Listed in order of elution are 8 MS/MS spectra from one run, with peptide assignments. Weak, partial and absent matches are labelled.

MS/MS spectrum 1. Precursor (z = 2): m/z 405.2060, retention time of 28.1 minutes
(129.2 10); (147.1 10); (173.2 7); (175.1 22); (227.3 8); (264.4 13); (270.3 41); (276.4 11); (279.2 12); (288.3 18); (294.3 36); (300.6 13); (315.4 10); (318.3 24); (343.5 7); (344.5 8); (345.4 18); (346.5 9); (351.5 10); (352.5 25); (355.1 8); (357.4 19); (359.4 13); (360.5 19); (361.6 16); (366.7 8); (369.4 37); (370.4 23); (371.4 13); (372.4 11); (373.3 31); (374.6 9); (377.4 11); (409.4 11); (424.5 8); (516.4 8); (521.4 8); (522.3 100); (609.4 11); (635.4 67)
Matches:
- SSLIN(+0.98)M(+15.99)K | confident, 99%
Marked peaks: 294.3 y2; 409.4 y3; 522.3 y4; 635.4 y5; 318.3 y5++; 175.1 b2; 288.3 b3; 516.4 b5; 129.2 y1-H2O; 270.3 b3-H2O; 147.1 y1 or a2

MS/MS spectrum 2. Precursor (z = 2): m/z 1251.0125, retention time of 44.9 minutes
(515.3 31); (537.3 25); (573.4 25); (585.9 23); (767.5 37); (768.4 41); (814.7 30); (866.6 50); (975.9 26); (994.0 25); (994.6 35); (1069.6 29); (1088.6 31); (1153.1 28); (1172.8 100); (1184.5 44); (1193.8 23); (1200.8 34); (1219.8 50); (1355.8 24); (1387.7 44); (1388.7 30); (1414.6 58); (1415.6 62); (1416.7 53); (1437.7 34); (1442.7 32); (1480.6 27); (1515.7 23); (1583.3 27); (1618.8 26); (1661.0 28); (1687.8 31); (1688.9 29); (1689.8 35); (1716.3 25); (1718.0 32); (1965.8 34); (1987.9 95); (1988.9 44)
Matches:
- TGPSGDPSDC(+57.02)IGSSS(+27.99)TTVDDEGFGK | doubtful, 10%
- TGPSGDPSDC(+57.02)IGS(+27.99)SSTTVDDEGFGK | doubtful, 10%
- TGPSGDPSDC(+57.02)IGSS(+27.99)STTVDDEGFGK | doubtful, 10%
- TGPSGDPSDC(+57.02)IGSSST(+27.99)TVDDEGFGK | doubtful, 5%
Too few site-determining ions to place the modification firmly.
Marked peaks under the best match: 537.3 y5; 767.5 y7; 866.6 y8; 1414.6 y14; 1687.8 y16; 994.0 y19++; 1200.8 y24++; 515.3 b6; 814.7 b9; 1069.6 b11-H2O; 1415.6 b15-H2O; 1416.7 b15-H2O isotope; 1688.9 y16 isotope

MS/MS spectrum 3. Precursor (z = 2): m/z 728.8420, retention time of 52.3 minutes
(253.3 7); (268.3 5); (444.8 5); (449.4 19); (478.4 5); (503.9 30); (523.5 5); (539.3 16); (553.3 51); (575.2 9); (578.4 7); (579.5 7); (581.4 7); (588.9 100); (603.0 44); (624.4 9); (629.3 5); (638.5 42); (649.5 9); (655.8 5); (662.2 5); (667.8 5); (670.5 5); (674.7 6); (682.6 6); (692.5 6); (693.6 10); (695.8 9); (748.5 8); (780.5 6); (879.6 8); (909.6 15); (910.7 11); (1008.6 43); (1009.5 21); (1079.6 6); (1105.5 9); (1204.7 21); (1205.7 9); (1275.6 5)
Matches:
- VPEGDHIMEPVAY | confident, 99%
Marked peaks: 253.3 y2; 449.4 y4; 578.4 y5; 748.5 b7; 879.6 b8; 1008.6 b9; 1105.5 b10; 553.3 b10++; 1204.7 b11; 603.0 b11++; 1275.6 b12; 638.5 b12++; 670.5 y12-H2O++; 1009.5 b9 isotope; 1205.7 b11 isotope

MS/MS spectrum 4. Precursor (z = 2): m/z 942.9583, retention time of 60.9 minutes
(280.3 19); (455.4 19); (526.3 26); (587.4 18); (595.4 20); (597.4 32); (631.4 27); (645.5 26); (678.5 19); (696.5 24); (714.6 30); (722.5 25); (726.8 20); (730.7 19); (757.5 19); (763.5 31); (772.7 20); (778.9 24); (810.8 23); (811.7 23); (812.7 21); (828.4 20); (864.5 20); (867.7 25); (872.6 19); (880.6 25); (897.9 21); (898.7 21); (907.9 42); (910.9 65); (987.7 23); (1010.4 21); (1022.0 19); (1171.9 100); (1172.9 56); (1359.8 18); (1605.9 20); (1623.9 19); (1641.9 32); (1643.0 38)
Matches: unknown

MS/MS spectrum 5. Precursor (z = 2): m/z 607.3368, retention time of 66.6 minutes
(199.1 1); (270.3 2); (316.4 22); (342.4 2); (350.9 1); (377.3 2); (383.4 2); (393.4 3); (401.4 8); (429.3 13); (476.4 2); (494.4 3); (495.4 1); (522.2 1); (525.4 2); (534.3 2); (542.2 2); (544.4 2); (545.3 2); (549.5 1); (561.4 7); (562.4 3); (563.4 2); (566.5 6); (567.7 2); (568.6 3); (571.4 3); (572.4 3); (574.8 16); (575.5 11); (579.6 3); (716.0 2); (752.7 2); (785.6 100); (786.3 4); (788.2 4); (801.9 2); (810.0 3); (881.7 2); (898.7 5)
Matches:
- SDLIPLLEN(+0.98)AK | fairly confident, 90%
Marked peaks: 575.5 y5; 785.6 y7; 393.4 y7++; 898.7 y8; 316.4 b3; 429.3 b4; 401.4 a4

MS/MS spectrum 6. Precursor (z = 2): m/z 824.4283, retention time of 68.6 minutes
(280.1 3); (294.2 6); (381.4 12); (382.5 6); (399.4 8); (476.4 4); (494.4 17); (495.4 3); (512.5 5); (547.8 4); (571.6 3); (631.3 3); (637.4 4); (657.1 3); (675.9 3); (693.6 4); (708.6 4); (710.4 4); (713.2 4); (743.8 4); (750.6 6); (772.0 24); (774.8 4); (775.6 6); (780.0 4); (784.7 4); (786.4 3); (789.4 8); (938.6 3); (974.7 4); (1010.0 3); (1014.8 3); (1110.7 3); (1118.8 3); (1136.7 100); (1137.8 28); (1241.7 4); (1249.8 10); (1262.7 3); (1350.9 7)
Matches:
- SPLTIPTTSLTEMT(+27.99)K | doubtful, 35%
- SPLTIPTTSLT(+27.99)EMTK | doubtful, 5%
Too few site-determining ions to place the modification firmly.
Marked peaks under the best match: 637.4 y5; 750.6 y6; 938.6 y8; 1136.7 y10; 1249.8 y11; 1350.9 y12; 675.9 y12++; 399.4 b4; 512.5 b5; 710.4 b7; 1241.7 b12; 1118.8 y10-H2O; 772.0 y14-H2O++; 381.4 b4-H2O; 494.4 b5-H2O; 1137.8 y10 isotope

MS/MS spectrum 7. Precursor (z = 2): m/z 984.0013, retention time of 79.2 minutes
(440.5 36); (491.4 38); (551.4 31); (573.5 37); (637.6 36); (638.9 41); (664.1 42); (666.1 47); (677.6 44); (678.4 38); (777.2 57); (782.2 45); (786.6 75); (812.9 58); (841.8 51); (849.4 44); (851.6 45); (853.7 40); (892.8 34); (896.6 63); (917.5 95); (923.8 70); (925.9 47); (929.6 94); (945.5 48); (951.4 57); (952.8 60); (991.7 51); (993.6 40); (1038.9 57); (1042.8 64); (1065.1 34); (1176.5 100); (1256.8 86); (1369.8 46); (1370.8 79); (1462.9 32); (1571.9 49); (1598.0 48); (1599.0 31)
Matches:
- LQQDIITLLEYDDLM(+15.99)K | tentative, 40%
Marked peaks: 637.6 y5; 929.6 y7; 1042.8 y8; 1256.8 y10; 1369.8 y11; 1598.0 y13; 812.9 b7; 925.9 b8; 1038.9 b9; 1599.0 y13 isotope

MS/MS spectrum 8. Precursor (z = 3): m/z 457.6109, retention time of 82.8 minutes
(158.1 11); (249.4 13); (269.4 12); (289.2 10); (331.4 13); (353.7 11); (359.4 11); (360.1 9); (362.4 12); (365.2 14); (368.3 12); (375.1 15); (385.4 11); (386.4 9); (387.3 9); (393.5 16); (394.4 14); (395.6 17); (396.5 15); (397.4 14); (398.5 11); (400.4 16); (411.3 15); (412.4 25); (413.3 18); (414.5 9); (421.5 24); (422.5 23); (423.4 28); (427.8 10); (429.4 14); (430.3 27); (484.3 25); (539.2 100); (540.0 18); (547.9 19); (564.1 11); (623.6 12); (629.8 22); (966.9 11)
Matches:
- LYQPFVLLLHK | fairly confident, 95%
Marked peaks: 623.6 y5; 547.9 y9++; 629.8 y10++; 375.1 b6++; 484.3 b4-H2O or y8++; 539.2 y9-H2O++ or y9-NH3++

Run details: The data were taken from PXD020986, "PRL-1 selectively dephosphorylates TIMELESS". Sample source (organism): Drosophila melanogaster. tagged TIM or PER with kinases, plus PRL-1 or PRL-1 dsRNA. Sample conditions: strain: S2; material: cells, immunoprecipitated gel band. Enzyme used for proteolysis: trypsin. The fragmentation method was CID, and the measurements were made on LTQ Orbitrap Elite. Fragment tolerance: 0.5 m/z.